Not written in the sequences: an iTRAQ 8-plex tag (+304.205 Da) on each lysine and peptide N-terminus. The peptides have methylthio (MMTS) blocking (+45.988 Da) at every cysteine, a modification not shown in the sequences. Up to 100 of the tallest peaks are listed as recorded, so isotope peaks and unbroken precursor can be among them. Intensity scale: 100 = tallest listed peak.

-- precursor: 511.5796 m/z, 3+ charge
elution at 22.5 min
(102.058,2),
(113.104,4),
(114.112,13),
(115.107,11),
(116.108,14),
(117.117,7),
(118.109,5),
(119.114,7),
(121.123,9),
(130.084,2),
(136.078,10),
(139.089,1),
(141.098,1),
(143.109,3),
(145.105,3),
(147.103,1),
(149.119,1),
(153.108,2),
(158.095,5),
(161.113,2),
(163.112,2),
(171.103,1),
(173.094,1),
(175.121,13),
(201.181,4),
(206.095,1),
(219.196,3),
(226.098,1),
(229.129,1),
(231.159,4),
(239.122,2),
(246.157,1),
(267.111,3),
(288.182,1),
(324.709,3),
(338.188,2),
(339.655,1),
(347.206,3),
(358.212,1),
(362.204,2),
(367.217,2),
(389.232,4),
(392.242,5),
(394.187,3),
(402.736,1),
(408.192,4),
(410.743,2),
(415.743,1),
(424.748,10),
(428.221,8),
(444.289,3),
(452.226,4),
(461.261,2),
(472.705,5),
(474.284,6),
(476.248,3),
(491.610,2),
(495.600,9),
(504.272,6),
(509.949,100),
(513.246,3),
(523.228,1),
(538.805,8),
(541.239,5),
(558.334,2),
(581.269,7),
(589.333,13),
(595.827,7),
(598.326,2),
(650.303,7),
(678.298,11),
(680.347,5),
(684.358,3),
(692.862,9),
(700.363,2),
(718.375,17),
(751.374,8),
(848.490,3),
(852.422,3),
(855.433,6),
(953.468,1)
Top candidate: SCHHELETAR (prob. 99%)
Modified residues: only the fixed ones; Mass error: -0.6 ppm; Cleavages seen: 9 of 9; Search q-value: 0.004; Termini: one end was not made by the enzyme; Order taken from the database: none
Marked peaks: 113.104 (reporter) | 114.112 (reporter) | 115.107 (reporter) | 116.108 (reporter) | 117.117 (reporter) | 118.109 (reporter) | 119.114 (reporter) | 158.095 (y1-NH3) | 175.121 (y1) | 229.129 (y2-NH3) | 246.157 (y2) | 339.655 (b3^2) | 347.206 (y3) | 392.242 (b1) | 428.221 (y7^2) | 472.705 (b5^2) | 476.248 (y4) | 513.246 (a2) | 523.228 (b2-H2O) | 541.239 (b2) | 589.333 (y5) | 650.303 (a3) | 678.298 (b3) | 700.363 (y6-H2O) | 718.375 (y6) | 855.433 (y7)

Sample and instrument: The study's record names Lupinus albus and Lupinus mutabilis. Recorded for this sample: material: embryonic axes; time: 96 h in vitro culture; medium: Heller medium. Proteins were subjected to digestion with trypsin. MS used: Q Exactive.